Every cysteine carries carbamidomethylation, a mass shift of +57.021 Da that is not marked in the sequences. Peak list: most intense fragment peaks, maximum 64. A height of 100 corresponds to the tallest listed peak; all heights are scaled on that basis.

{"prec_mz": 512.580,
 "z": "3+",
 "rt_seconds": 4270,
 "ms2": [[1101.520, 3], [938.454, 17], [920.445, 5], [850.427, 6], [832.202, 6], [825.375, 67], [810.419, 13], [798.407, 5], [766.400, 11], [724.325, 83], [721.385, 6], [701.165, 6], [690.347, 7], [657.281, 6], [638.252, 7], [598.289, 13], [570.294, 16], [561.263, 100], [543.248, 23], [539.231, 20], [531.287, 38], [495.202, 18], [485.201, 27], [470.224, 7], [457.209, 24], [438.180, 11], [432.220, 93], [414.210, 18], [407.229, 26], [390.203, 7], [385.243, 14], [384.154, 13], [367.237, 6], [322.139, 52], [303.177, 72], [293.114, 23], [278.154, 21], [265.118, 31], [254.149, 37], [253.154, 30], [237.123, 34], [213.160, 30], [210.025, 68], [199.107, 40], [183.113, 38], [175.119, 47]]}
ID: ITGYYITYEEAGR
Confidence: 0.90
PTMs: none
Molecular formula: C70H102N16O23
Monoisotopic mass: 1534.7304 Da
Share of listed intensity explained: 62%
Neutral mass: 1534.718 Da
Order not shown by the fragments: I1-Y4, A11-G12
Fragment assignments: y1 175.12, y3 303.18, y4 432.22, y5 561.26, y6 724.33, y7 825.38, y8 938.45, y9 1101.52, b5 598.29, y4-18 414.21, y5-18 543.25, y8-18 920.45, b3-18 254.15, a5 570.29, int TY-28 237.12, int TY 265.12, int YE 293.11, int TGY 322.14, int GYY 384.15, int TGYY 485.20

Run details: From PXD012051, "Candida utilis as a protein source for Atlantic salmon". Species of origin: Salmo salar. Sample conditions: material: blood plasma. The proteins underwent trypsin digestion. Tandem mass spectra were obtained on Q Exactive.